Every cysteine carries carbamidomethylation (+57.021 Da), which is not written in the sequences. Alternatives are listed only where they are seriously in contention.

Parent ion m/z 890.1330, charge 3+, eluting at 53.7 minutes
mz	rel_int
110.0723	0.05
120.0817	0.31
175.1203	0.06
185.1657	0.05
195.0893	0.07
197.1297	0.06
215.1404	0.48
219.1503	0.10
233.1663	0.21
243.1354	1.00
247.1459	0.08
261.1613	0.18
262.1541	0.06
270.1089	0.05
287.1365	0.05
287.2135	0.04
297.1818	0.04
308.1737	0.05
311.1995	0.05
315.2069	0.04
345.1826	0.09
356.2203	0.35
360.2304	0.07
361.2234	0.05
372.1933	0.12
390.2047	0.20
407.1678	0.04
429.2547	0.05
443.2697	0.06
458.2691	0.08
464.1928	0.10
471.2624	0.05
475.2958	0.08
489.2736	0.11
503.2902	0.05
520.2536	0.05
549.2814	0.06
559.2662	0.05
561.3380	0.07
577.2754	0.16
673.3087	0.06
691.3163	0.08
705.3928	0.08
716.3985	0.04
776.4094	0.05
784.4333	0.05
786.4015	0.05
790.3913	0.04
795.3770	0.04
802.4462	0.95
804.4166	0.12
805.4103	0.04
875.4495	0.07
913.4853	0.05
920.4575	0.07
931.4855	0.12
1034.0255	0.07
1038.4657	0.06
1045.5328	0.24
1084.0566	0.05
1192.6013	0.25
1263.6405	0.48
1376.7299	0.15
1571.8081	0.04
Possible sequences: {"IELFVGGIGPDGHIAFNEPGSSLVSR": "confident"}
Molecular formula: C120H186N32O37; Intensity explained: 79%; Cleavages seen: 17 of 25; Protein match: Glucosamine-6-phosphate deaminase 1 (GNPDA1, P46926); Protein positions: 131-156; Species: Homo sapiens; Measured neutral mass: 2667.377 Da
Interpreted peaks: 243.1354 (b(2)), 802.4462 (y(8)), 1263.6405 (y(12)), 215.1404 (a(2)), 356.2203 (b(3)), 120.0817 (imm. F), 1192.6013 (y(11)), 1045.5328 (y(10)), 233.1663 (internal LF-CO), 390.2047 (internal ELF), 261.1613 (internal LF), 1376.7299 (y(13)), 372.1933 (internal ELF-H2O), 931.4855 (y(9)), 489.2736 (internal ELFV), 219.1503 (internal FV-CO), 475.2958 (a(4)), 247.1459 (internal FV), 705.3928 (y(7)), 561.3380 (y(5)), 195.0893 (internal GH), 920.4575 (y(18) 2+), 1034.0255 (y(21) 2+), 360.2304 (internal LFV), 262.1541 (y(2)), 175.1203 (y(1)), 913.4853 (y(9)-H2O), 110.0723 (imm. H), 361.2234 (y(3)), 308.1737 (internal GHI), 520.2536 (internal PDGHI), 784.4333 (y(8)-H2O), 503.2902 (b(4)), 270.1089 (internal GPD), 407.1678 (internal PDGH), 716.3985 (b(7))

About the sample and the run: Sample organism: Homo sapiens. Fragmentation was carried out by HCD.